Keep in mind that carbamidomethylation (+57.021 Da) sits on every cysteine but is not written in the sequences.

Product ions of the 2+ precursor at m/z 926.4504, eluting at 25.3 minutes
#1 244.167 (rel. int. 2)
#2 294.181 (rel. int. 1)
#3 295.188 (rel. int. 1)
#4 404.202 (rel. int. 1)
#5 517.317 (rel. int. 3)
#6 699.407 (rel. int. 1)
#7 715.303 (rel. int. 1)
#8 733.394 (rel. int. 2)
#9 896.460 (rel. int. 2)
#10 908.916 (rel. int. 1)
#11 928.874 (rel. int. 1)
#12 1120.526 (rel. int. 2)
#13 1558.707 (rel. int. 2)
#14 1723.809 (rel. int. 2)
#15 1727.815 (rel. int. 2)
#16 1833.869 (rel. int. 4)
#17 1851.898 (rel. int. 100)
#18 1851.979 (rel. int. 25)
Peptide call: AGKLFTDMCEGLPEKR 0.60; else none of these 0.40
Precursor neutral mass: 1850.886 Da
Peak labels:
517.317: b5
699.407: y6
733.394: b7
1851.898: precursor

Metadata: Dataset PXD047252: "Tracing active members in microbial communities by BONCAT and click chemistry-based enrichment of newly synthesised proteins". The study covers Saccharomyces cerevisiae and Escherichia coli str. K-12 substr. W3110. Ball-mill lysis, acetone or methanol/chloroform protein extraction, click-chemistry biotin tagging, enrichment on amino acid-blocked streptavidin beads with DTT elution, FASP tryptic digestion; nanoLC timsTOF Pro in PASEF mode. Conditions of this sample: extract: newly synthesised protein eluate (amino acid-blocked streptavidin beads). Digestion of the proteins employed trypsin. The instrument used was Bruker Daltonics timsTOF series.